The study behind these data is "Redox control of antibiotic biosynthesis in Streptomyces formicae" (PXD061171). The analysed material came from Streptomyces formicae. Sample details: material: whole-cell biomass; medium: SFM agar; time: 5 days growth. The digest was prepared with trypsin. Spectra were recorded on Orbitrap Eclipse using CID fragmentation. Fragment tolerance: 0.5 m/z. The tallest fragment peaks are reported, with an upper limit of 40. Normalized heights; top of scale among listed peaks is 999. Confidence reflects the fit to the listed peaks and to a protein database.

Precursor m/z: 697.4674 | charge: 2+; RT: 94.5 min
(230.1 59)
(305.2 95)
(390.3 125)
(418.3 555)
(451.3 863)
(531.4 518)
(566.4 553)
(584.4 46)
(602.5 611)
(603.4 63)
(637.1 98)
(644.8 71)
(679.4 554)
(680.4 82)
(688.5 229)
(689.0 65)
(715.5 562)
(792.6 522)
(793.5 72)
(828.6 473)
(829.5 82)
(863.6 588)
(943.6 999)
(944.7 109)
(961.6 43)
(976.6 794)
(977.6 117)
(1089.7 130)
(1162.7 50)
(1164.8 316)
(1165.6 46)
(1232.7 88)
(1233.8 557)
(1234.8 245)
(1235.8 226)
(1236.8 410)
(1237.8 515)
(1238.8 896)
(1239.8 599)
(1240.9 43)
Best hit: (tmtpro)-LLALIDK(tmtpro)
ID confidence: 99%
Modified residues: a TMTpro tag on the N-terminus and a TMTpro tag on K7 | Formula: C53[13C]14H118N10[15N]4O16 | Calculated mass: 1392.9201 Da | Share of listed intensity explained: 65% | Backbone bonds with an ion: 6 of 6 | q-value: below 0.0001 | Organism: Streptomyces formicae | Order not shown by the fragments: none
What each peak is:
451.3 y1
566.4 y2
679.4 y3
792.6 y4
863.6 y5
976.6 y6
418.3 b1
531.4 b2
602.5 b3
715.5 b4
828.6 b5
943.6 b6
584.4 b3-H2O
390.3 a1
688.5 prec-H2O²⁺
603.4 b3 isotope
680.4 y3 isotope
793.5 y4 isotope
829.5 b5 isotope
944.7 b6 isotope
977.6 y6 isotope